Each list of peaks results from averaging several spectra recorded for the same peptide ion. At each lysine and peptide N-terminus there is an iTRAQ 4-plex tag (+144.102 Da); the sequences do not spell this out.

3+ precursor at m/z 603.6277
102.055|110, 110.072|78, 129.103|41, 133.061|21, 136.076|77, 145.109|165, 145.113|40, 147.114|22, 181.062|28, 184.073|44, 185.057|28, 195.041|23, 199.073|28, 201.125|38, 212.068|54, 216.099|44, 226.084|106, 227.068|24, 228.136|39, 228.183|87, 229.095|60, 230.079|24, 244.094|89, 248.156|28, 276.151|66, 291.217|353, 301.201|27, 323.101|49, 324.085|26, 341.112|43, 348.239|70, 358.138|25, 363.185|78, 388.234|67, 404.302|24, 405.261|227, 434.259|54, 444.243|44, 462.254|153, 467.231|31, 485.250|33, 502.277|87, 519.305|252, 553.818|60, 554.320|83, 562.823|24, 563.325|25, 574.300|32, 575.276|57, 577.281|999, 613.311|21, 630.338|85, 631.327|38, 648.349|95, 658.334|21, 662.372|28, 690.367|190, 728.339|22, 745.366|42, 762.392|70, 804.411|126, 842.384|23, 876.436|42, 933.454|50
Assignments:
291.217,y(1) +K
405.261,y(2) +N
519.305,y(3) +N
648.349,y(4) +E
762.392,y(5) +N
876.436,y(6) +N
276.151,b(1) +M
363.185,b(2) +S
462.254,b(3) +V
577.281,b(4) +D
690.367,b(5) +I
804.411,b(6) +N
933.454,b(7) +E
388.234,y(2)-NH3
502.277,y(3)-NH3
630.338,y(4)-H2O
631.327,y(4)-NH3
745.366,y(5)-NH3
444.243,b(3)-H2O
248.156,a(1)
434.259,a(3)
662.372,a(5)
216.099,NE-CO internal
226.084,NE-H2O internal
228.136,IN internal
229.095,NN internal
244.094,NE internal
358.138,NEN internal
102.055,imm. E
145.109,tag ion
ID: MSVDINENNENNK
Est. probability: 99%
Formula: C67[13C]6H121N21[15N]2O28S; Calculated mass: 1807.8614 Da; Matched intensity: 74%; Bond coverage: 12 of 12; Order not shown by the fragments: none

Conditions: The biological material was derived from Plasmodium falciparum. The fragmentation method was HCD.